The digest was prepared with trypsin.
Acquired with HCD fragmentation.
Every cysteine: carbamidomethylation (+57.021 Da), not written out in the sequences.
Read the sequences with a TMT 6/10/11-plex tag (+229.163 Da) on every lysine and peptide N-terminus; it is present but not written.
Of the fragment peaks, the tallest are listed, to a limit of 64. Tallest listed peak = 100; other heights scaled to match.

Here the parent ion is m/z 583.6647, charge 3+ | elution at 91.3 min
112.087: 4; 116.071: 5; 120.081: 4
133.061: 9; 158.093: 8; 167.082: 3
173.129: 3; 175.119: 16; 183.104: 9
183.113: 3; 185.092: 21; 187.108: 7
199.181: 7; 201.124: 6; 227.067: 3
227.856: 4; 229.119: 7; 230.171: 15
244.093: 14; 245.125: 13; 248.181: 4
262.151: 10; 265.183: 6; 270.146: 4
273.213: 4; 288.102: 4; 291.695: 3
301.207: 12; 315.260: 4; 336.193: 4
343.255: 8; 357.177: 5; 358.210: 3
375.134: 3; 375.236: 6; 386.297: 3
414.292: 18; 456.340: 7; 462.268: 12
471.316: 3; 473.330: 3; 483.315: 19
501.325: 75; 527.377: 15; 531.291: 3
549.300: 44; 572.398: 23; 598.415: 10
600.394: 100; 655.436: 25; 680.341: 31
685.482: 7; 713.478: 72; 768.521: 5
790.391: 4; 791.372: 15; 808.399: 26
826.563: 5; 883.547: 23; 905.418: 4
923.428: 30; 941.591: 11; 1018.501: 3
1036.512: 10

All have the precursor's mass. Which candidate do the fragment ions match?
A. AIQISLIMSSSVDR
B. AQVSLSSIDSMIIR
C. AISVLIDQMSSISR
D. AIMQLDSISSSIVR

Option C, AISVLIDQMSSISR.

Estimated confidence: very high
Annotated peaks: 175.119 [y1+], 262.151 [y2+], 375.236 [y3+], 462.268 [y4+], 549.300 [y5+], 680.341 [y6+], 808.399 [y7+], 923.428 [y8+], 1036.512 [y9+], 301.207 [b1+], 414.292 [b2+], 501.325 [b3+], 600.394 [b4+], 713.478 [b5+], 826.563 [b6+], 941.591 [b7+], 158.093 [y1-NH3+], 245.125 [y2-NH3+], 358.210 [y3-NH3+], 531.291 [y5-H2O+], 790.391 [y7-H2O+], 791.372 [y7-NH3+], 905.418 [y8-H2O+], 1018.501 [y9-H2O+], 483.315 [b3-H2O+], 273.213 [a1+], 386.297 [a2+], 473.330 [a3+], 572.398 [a4+], 685.482 [a5+], 173.129 [internal-IS-CO], 183.113 [internal-IS-H2O], 187.108 [internal-SV], 201.124 [internal-IS], 229.119 [internal-ID], 244.093 [internal-DQ], 357.177 [internal-IDQ], 375.134 [internal-DQM], 112.087 [immonium R-NH3], 230.171 [cleaved tag]